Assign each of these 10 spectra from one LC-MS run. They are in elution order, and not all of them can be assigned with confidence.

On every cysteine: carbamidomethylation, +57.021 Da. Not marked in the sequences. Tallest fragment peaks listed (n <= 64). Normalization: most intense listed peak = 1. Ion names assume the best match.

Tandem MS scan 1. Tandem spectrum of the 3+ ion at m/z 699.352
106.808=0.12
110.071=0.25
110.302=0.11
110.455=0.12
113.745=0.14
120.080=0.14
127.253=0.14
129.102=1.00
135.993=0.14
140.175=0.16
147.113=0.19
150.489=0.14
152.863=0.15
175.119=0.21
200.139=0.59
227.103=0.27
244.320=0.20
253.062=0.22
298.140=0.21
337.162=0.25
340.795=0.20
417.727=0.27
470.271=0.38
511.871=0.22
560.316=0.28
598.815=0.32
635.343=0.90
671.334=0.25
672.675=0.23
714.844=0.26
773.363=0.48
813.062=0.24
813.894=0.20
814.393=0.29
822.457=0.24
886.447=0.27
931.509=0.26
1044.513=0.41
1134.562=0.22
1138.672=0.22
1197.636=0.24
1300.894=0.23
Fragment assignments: {"110.071": "imm(H)", "129.102": "y(1)-H2O", "147.113": "y(1)", "200.139": "a(2)", "298.140": "internal PEA", "417.727": "b(8)-H2O++", "470.271": "b(4)", "671.334": "y(12)++", "714.844": "y(13)++", "773.363": "y(6)", "813.894": "y(15)++", "814.393": "y(15)++ M+1", "886.447": "y(7)", "1044.513": "y(9)"}
Assignment: NLKNPTSPEAGTLEVM(+15.99)HNK
Confidence in the match: 90%
Modifications: oxidation on M16
Elemental formula: C88H146N26O31S
Backbone bonds with an ion: 7 of 18

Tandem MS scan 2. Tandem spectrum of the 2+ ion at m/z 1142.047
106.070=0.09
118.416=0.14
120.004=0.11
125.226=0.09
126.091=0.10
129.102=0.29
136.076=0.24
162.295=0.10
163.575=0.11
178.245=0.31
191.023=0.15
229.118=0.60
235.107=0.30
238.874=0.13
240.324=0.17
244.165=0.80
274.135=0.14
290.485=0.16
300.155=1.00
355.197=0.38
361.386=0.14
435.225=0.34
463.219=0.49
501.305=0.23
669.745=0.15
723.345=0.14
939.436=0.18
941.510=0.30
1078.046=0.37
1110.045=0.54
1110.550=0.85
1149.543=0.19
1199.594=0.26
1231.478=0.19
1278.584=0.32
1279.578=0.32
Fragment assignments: {"129.102": "y(1)-H2O", "136.076": "imm(Y)", "229.118": "b(2)", "235.107": "internal AY", "244.165": "y(2)", "300.155": "b(3)", "355.197": "y(3)-H2O", "435.225": "a(4)", "463.219": "b(4)", "501.305": "y(4)", "941.510": "y(8)-CH4SO", "1110.045": "parent-CH4SO++", "1110.550": "parent-CH4SO++ M+1", "1149.543": "b(10)", "1199.594": "y(10)-CH4SO", "1278.584": "b(11)", "1279.578": "b(11) M+1"}
Assignment: VEAYVDNTKEEPM(+15.99)M(+15.99)LKEPK
Confidence in the match: 90%
Modifications: oxidation on M13 and oxidation on M14
Elemental formula: C98H159N23O35S2
Backbone bonds with an ion: 7 of 18

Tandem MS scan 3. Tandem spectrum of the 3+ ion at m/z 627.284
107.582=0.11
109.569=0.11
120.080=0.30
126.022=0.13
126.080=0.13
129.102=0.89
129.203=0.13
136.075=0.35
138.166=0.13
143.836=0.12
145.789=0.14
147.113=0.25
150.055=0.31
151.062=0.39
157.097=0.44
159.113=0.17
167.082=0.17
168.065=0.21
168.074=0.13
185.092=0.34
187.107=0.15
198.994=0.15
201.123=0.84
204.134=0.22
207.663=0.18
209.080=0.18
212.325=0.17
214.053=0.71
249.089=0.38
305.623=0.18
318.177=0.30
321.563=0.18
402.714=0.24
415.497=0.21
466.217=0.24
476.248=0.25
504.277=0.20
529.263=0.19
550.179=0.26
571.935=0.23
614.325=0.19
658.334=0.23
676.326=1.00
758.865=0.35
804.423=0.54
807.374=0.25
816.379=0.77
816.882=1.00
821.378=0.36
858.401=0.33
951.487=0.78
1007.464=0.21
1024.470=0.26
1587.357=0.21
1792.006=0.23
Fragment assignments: {"120.080": "imm(F)", "129.102": "y(1)-H2O", "136.075": "imm(Y)", "147.113": "y(1)", "185.092": "b(2)-CH4SO", "187.107": "y(2)-NH3", "204.134": "y(2)", "249.089": "b(2)", "318.177": "y(3)", "402.714": "y(8)++", "476.248": "y(9)++", "614.325": "y(11)++", "676.326": "y(7)", "758.865": "y(14)++", "804.423": "y(8)", "807.374": "y(15)-H2O++", "816.379": "y(15)++", "816.882": "y(15)++ M+1", "951.487": "y(9)"}
Assignment: TM(+15.99)DSDSYLFKGETANGK
Confidence in the match: 99%
Modifications: oxidation on M2
Elemental formula: C79H122N20O31S
Backbone bonds with an ion: 9 of 16
From protein: Uncharacterized protein (CUC04_06410, A0A2G9IH31)
Taxon: Prevotella intermedia

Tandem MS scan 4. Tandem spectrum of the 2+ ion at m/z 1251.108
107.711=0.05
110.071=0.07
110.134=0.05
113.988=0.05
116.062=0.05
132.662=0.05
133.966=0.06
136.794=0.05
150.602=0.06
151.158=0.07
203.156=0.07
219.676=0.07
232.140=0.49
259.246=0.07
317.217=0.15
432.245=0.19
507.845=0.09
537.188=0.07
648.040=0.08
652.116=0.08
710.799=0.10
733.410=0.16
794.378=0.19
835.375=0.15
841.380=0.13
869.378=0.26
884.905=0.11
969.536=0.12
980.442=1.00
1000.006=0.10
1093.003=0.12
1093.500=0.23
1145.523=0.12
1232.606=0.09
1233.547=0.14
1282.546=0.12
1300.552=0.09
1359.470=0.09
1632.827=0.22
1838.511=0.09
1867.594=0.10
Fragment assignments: {"110.071": "imm(H)", "317.217": "y(3)", "432.245": "y(4)", "733.410": "y(7)", "835.375": "b(14)++", "869.378": "b(7)", "884.905": "b(15)++", "969.536": "y(9)", "1093.003": "b(19)++", "1093.500": "b(19)++ M+1", "1282.546": "b(11)", "1632.827": "y(15)"}
Assignment: VLTCEEHPNSDHLHVTTVDLGK
Confidence in the match: 90%
Modifications: only the fixed ones
Elemental formula: C106H169N31O37S
Backbone bonds with an ion: 7 of 21
From protein: Phenylalanine--tRNA ligase beta subunit (pheT, A0A2A6EHW7)
Taxon: Prevotella intermedia

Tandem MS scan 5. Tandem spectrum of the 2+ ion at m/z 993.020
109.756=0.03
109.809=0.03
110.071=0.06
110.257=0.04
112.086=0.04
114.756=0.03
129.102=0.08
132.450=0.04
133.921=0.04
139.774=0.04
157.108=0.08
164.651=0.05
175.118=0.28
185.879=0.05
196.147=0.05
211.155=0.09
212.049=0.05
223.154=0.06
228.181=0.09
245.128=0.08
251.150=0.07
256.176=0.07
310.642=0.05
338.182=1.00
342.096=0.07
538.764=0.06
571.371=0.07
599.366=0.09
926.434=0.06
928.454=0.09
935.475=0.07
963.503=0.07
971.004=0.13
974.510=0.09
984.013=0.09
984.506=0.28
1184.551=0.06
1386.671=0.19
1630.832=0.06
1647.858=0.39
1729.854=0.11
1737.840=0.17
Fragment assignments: {"110.071": "imm(H)", "112.086": "imm(R-NH3)", "157.108": "y(1)-H2O", "175.118": "y(1)", "228.181": "a(2)", "245.128": "internal PF", "256.176": "b(2)", "338.182": "y(2)", "571.371": "a(5)", "599.366": "b(5)", "984.013": "parent-H2O++", "984.506": "parent-NH3++", "1386.671": "y(12)", "1630.832": "b(15)-NH3", "1647.858": "b(15)", "1729.854": "y(15)"}
Assignment: RVPFVPQHTLAANTDYR
Confidence in the match: 90%
Modifications: none
Elemental formula: C89H137N27O25
Backbone bonds with an ion: 4 of 16

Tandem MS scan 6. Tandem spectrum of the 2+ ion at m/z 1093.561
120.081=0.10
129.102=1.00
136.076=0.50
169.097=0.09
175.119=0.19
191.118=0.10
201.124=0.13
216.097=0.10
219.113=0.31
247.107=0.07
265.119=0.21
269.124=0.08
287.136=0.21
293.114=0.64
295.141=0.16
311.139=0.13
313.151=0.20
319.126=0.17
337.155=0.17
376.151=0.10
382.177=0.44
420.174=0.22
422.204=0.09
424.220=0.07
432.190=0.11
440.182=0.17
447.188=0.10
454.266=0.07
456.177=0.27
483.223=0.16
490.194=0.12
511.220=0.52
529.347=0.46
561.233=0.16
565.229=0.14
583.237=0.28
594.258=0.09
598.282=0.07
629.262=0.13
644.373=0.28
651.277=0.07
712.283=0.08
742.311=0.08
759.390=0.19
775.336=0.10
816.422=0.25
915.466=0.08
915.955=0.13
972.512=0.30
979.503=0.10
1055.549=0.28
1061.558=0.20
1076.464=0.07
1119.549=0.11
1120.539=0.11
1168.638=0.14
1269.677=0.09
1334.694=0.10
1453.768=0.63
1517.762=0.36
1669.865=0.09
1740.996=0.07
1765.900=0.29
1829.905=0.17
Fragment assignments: {"175.119": "y(1)", "201.124": "a(2)", "295.141": "internal PTN-H2O", "313.151": "internal PTN", "454.266": "b(4)", "529.347": "y(5)", "598.282": "internal PTNPST", "644.373": "y(6)", "816.422": "y(8)", "915.466": "y(18)++", "972.512": "y(10)", "979.503": "y(19)++", "1055.549": "y(11)-CH4SO", "1061.558": "parent-CH4SO++", "1119.549": "y(11)", "1168.638": "y(12)-CH4SO", "1269.677": "y(13)-CH4SO", "1453.768": "y(15)-CH4SO", "1517.762": "y(15)", "1765.900": "y(18)-CH4SO", "1829.905": "y(18)"}
Assignment: DIKPTNPSTIM(+15.99)GVGDDAAVLR
Confidence in the match: 99%
Modifications: oxidation on M11
Elemental formula: C92H156N26O33S
Backbone bonds with an ion: 10 of 20
From protein: Thiamine-monophosphate kinase (thiL, A0A2M8MAN1)
Taxon: Prevotella intermedia

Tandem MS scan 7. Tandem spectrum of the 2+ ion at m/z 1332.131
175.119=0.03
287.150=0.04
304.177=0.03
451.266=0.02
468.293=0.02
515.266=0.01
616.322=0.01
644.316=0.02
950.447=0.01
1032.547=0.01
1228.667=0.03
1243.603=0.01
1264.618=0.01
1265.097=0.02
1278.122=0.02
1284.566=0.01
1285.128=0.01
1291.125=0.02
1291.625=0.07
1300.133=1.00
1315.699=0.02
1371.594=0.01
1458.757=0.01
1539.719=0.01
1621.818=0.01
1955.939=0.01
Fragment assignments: {"175.119": "y(1)", "287.150": "b(2)-NH3", "304.177": "b(2)", "468.293": "y(4)-CH4SO", "515.266": "b(4)", "616.322": "a(5)", "644.316": "b(5)", "1032.547": "y(10)-CH4SO", "1300.133": "parent-CH4SO++", "1458.757": "y(14)-CH4SO", "1621.818": "y(15)-CH4SO", "1955.939": "y(18)-CH4SO"}
Assignment: FRPNEGNYYESPIATASAYPLM(+15.99)R
Confidence in the match: 60%
Close rivals: something else - 40%

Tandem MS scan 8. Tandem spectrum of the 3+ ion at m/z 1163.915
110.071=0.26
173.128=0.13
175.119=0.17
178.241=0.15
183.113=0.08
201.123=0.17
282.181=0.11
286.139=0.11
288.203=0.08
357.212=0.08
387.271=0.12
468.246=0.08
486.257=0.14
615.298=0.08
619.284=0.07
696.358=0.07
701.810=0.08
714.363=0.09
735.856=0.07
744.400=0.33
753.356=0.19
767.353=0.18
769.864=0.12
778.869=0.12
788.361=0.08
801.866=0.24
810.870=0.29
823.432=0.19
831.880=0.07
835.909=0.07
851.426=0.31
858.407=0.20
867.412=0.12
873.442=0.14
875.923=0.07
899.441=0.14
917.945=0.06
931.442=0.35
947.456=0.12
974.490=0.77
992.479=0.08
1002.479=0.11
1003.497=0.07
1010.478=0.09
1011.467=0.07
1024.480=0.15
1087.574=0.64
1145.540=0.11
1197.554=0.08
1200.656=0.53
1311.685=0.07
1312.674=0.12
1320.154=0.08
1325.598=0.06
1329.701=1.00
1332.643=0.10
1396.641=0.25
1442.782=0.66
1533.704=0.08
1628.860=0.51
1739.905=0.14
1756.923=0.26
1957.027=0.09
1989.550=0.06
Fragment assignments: {"110.071": "imm(H)", "173.128": "a(2)", "175.119": "y(1)", "183.113": "b(2)-H2O", "201.123": "b(2)", "282.181": "b(3)-H2O", "286.139": "internal VGE", "288.203": "y(2)", "357.212": "b(4)", "387.271": "y(3)", "468.246": "b(5)-H2O", "486.257": "b(5)", "696.358": "b(7)-H2O", "714.363": "b(7)", "744.400": "y(6)", "767.353": "b(14)++", "801.866": "b(15)-H2O++", "810.870": "b(15)++", "823.432": "a(8)", "851.426": "b(8)", "858.407": "b(16)-H2O++", "867.412": "b(16)++", "873.442": "y(7)", "931.442": "b(17)++", "974.490": "y(8)", "1024.480": "b(18)++", "1087.574": "y(9)", "1145.540": "b(20)++", "1200.656": "y(10)", "1311.685": "y(11)-H2O", "1312.674": "y(11)-NH3", "1320.154": "y(22)++", "1325.598": "b(12)", "1329.701": "y(11)", "1332.643": "b(13)-CH4SO", "1396.641": "b(13)", "1442.782": "y(12)", "1533.704": "b(14)", "1628.860": "y(13)", "1739.905": "y(14)-NH3", "1756.923": "y(14)", "1957.027": "y(16)"}
Assignment: VTVGEVEHPM(+15.99)TEAHSIQWIELITENNEVLR
Confidence in the match: 99%
Modifications: oxidation on M10
Elemental formula: C152H241N41O51S
Backbone bonds with an ion: 21 of 29

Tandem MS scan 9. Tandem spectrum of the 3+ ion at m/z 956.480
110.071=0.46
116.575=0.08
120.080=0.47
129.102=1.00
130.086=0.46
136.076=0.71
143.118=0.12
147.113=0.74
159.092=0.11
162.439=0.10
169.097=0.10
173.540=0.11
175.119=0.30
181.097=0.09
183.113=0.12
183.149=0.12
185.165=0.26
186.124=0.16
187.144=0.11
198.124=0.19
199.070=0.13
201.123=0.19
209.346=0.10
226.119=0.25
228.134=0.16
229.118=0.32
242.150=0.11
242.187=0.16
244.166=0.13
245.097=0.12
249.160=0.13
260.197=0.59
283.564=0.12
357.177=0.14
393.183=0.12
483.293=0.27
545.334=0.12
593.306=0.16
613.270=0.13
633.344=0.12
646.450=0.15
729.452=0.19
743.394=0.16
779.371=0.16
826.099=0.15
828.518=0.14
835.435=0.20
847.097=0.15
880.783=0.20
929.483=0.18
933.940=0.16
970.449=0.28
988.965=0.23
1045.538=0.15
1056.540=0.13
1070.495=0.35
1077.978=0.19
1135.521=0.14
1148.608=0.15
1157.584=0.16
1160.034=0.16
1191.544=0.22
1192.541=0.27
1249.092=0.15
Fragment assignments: {"110.071": "imm(H)", "129.102": "y(1)-H2O", "130.086": "y(1)-NH3", "136.076": "imm(Y)", "147.113": "y(1)", "187.144": "y(3)++", "201.123": "a(2)", "229.118": "b(2)", "242.187": "y(2)-H2O", "260.197": "y(2)", "357.177": "internal LNE", "483.293": "y(8)++", "613.270": "internal PQHSY", "729.452": "y(6)", "779.371": "b(7)", "828.518": "y(7)", "1070.495": "b(9)", "1191.544": "b(20)++"}
Assignment: IDTPQHSYQSLNEM(+15.99)LEHVENLLIK
Confidence in the match: 90%
Modifications: oxidation on M14
Elemental formula: C125H199N33O42S
Backbone bonds with an ion: 10 of 23

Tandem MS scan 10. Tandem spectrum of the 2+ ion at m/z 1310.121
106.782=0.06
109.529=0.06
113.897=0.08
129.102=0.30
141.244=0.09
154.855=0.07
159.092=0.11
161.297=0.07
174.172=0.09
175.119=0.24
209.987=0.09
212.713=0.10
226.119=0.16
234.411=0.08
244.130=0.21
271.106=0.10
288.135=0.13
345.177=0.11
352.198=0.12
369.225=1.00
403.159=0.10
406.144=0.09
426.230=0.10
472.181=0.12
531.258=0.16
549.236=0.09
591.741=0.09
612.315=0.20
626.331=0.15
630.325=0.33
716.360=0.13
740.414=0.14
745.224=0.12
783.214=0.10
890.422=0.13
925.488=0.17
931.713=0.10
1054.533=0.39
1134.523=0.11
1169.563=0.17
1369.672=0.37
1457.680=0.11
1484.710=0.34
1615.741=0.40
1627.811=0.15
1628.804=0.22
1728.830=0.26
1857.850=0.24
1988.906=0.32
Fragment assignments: {"159.092": "imm(W)", "175.119": "y(1)", "244.130": "internal DK", "288.135": "b(2)", "345.177": "internal TDK", "352.198": "y(3)-NH3", "369.225": "y(3)", "403.159": "b(3)", "531.258": "b(4)", "612.315": "b(5)-H2O", "626.331": "y(5)", "630.325": "b(5)", "890.422": "b(7)", "925.488": "y(7)", "1054.533": "y(8)", "1134.523": "b(9)", "1169.563": "y(9)", "1369.672": "y(11)", "1484.710": "y(12)", "1615.741": "y(13)", "1728.830": "y(14)", "1857.850": "y(15)", "1988.906": "y(16)"}
Assignment: WTDKVMELMDTVDEWIQEPPR via the M+1 peak
Confidence in the match: 90%
Modifications: none
Elemental formula: C116H176N28O37S2
Backbone bonds with an ion: 15 of 20

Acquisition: The biological source of the sample is Prevotella intermedia ATCC 25611 = DSM 20706. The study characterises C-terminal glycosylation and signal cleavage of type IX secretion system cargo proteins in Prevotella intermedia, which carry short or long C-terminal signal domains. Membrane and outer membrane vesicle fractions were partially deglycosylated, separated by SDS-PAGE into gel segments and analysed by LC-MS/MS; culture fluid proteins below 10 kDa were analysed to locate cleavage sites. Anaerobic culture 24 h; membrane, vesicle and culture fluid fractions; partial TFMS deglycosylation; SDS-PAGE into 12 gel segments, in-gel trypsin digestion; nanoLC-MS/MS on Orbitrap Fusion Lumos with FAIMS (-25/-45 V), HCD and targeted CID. Recorded for this sample: strain: ATCC 25611; medium: brain-heart infusion and tryptic soy broth with hemin, vitamin K and cysteine; time: 24 h growth. Peptides were produced with trypsin as the protease. The measurements were made on Orbitrap Fusion Lumos.